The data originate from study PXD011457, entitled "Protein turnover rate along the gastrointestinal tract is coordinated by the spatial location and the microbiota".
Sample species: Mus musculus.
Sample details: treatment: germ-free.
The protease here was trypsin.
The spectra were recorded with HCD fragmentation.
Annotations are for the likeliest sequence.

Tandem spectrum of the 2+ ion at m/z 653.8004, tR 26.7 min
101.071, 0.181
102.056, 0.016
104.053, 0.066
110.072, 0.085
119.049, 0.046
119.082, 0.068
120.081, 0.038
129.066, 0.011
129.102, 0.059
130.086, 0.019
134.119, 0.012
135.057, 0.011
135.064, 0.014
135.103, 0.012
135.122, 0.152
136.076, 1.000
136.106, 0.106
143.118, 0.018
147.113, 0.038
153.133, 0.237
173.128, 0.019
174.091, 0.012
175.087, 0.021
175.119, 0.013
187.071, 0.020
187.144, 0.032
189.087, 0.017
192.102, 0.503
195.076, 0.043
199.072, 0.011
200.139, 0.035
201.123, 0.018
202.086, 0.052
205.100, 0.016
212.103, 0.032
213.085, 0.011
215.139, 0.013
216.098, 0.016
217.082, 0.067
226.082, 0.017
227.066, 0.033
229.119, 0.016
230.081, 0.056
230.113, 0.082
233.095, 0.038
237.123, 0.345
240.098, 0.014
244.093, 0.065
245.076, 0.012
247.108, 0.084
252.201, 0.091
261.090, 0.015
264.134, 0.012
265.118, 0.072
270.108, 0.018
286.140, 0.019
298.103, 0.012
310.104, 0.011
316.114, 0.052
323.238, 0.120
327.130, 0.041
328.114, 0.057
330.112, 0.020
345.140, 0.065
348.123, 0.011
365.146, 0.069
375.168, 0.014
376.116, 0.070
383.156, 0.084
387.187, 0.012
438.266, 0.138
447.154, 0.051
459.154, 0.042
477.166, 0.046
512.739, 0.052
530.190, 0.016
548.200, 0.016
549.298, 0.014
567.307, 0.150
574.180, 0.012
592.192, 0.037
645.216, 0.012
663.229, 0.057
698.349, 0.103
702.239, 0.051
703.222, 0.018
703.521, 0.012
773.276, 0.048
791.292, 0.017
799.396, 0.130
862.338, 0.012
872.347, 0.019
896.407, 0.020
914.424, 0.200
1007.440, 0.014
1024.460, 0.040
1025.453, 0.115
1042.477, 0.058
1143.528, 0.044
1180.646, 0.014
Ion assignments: imm. Q = 101.071, imm. E = 102.056, imm. M = 104.053, y1-H2O = 135.122, imm. Y = 136.076, y1-NH3 = 136.106, y1 = 153.133, int DA = 187.071, int DT-CO = 189.087, int DT-H2O = 199.072, int TM-CO = 205.100, int TQ-H2O = 212.103, int QD-CO = 216.098, int DT = 217.082, int ED-H2O = 227.066, int TQ = 230.113, int TM = 233.095, a2 = 237.123, int QD = 244.093, int ED = 245.076, b2-H2O = 247.108, y2 = 252.201, int ME = 261.090, b2 = 265.118, int DAV = 286.140, int EDA-H2O = 298.103, int EDA = 316.114, y3 = 323.238, int TQD-H2O = 327.130, int DTM-H2O = 330.112, int TQD = 345.140, int DTM = 348.123, b3-H2O = 375.168, int MED = 376.116, y4 = 438.266, int MEDA = 447.154, int DTME = 477.166, y9-H2O²⁺ = 512.739, y5-H2O = 549.298, y5 = 567.307, y6 = 698.349, y7 = 799.396, y8-H2O = 896.407, y8 = 914.424, y9-NH3 = 1025.453, y9 = 1042.477, y10 = 1143.528
Proposed sequence: YTQDTMEDAVK(+6)
Estimated probability: 99%
Elemental formula: C48[13C]6H85N13O22S; Theoretical neutral mass: 1305.5854 Da; Precursor error: +0.6 ppm; Matched intensity: 68%; Bond coverage: 10 of 10; Precursor neutral mass: 1305.586 Da